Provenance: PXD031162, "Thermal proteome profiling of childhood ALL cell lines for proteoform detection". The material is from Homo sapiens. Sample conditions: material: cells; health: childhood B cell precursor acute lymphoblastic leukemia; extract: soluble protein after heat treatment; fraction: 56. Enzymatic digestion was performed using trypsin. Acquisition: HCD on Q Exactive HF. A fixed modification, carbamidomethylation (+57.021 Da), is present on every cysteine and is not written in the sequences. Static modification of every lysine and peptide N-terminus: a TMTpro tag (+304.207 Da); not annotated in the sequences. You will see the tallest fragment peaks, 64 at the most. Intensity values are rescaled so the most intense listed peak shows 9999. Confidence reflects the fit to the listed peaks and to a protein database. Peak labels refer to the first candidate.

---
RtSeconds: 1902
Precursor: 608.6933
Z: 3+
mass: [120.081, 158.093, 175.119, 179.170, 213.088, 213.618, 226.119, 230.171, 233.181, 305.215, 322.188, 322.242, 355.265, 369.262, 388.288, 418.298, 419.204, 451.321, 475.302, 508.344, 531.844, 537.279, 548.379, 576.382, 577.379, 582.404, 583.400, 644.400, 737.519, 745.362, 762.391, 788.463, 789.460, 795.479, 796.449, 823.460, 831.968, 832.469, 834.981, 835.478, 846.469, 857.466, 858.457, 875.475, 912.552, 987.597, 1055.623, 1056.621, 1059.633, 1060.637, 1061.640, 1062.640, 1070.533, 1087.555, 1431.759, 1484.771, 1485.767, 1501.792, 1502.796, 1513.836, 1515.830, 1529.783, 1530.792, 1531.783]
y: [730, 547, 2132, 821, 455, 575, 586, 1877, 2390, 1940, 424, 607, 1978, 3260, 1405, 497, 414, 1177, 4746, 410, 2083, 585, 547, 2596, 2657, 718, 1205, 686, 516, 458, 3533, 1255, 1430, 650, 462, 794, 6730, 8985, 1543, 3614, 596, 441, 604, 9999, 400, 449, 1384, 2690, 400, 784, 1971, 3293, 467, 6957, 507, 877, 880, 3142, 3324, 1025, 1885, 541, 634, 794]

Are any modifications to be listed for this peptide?
No, nothing to report.

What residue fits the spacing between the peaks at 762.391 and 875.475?
The interval measures 113.084 and matches leucine or isoleucine (L/I), residue mass 113.084.

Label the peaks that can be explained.
175.119 (y1), 322.188 (y2), 537.279 (y4), 762.391 (y6), 875.475 (y7), 1087.555 (y9), 737.519 (b1), 369.262 (b1^2), 475.302 (b3^2), 531.844 (b4^2), 644.400 (b6^2), 158.093 (y1-17), 419.204 (y3-17), 745.362 (y6-17), 857.466 (y7-18), 1070.533 (y9-17), 120.081 (Imm-F), 305.215 (tag ion)

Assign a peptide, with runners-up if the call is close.
KPDLPQTNFR
P(correct): 0.99
Alternatives: none

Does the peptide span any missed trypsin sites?
No missed sites.

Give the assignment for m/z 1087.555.
The signal at m/z 1087.555 corresponds to y9, namely the last 9 residues (PDLPQTNFR), charge 1+.

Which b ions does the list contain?
b1, b3, b4 and b6.